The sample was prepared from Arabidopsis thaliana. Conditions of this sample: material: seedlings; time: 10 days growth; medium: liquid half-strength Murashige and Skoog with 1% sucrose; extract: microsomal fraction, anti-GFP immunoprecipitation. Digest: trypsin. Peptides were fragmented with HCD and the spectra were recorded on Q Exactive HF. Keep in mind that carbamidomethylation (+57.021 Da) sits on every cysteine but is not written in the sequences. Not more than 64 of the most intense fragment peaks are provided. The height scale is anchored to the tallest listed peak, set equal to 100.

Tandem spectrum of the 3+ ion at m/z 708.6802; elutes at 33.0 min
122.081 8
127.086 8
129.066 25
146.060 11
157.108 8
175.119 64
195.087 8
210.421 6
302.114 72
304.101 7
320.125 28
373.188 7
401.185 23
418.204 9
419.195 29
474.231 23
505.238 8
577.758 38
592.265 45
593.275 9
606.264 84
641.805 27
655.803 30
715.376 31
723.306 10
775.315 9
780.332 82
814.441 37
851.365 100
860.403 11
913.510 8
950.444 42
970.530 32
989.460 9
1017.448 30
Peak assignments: {"157.108": "y1-H2O", "175.119": "y1", "474.231": "y4", "577.758": "b10(2+)", "606.264": "b11(2+)", "655.803": "b12(2+)", "715.376": "y7", "775.315": "b7", "814.441": "y8", "913.510": "y9", "970.530": "y10", "1017.448": "b9"}
Match: RGTNECGIEHGVVAGLPSDR - 0.90
Calculated monoisotopic mass: 2123.0178 Da
Error: +0.5 ppm
Order not fixed by the main ion series: R1-G7, I8-E9, A14-L16, P17-D19